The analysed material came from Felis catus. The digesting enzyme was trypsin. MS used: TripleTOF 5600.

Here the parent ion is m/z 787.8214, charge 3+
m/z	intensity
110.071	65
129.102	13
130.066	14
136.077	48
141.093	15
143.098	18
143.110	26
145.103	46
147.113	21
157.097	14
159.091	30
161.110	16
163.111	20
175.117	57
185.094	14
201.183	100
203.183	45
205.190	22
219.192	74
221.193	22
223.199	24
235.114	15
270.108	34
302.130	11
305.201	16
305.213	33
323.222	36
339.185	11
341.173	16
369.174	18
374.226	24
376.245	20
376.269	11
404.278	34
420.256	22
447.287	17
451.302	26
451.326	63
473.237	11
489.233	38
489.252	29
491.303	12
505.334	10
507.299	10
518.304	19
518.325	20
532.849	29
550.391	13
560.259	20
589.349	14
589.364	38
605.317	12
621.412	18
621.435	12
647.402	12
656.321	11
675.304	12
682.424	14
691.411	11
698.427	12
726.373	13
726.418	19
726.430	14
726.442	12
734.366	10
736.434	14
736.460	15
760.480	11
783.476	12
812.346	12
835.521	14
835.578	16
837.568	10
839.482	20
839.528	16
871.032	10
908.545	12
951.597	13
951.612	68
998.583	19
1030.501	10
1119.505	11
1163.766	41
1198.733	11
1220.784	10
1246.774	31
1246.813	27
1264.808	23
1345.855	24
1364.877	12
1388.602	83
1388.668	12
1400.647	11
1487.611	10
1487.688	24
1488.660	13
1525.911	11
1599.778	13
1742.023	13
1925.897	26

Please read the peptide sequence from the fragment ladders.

The precursor ion at m/z 787.8214 carries charge 3+, so its neutral mass is 2360.442 Da.

y series, C-terminal residue first, counted from water plus a proton (19.018):
y1 451.326: +432.308 = K(+304.21)
y2 550.391: +99.065 = V
y3 621.435: +71.044 = A
y4 736.460: +115.025 = D
y5 835.521: +99.061 = V
y6 998.583: +163.062 = Y
Gap between the last y ion and the whole peptide (MH+): 1362.87 = an unassigned stretch

For the b series, read from the N-terminus and start from a proton (1.007):
b1 404.278: +403.271 = V with the terminal +304.21
b3 951.612: +547.334 = a gap consistent with D + K(+304.21)
b5 1163.766: +212.154 = a gap consistent with L/I + V
b6 1264.808: +101.042 = T

Joining the ladders at b 1264.808 and y 998.583: 99.07 = V

Putting the steps together: (itraq8)-V<547.334><212.154>TVYVDAVK(itraq8). This is not a full sequence.

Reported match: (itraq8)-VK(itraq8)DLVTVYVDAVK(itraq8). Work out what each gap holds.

K(itraq8)D accounts for the 547.334 gap (calc. 547.327).
LV accounts for the 212.154 gap (calc. 212.152).
Peptide mass: 2360.445 Da (calculated).

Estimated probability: 99%
Labelled peaks: 136.077 immonium Y, 305.213 intact tag, 404.278 b1, 451.326 y1, 532.849 b4++, 550.391 y2, 621.435 y3, 736.460 y4, 835.521 y5, 871.032 b10++, 951.612 b3, 998.583 y6, 1163.766 b5, 1246.813 b6-H2O, 1264.808 b6, 1345.855 b7-H2O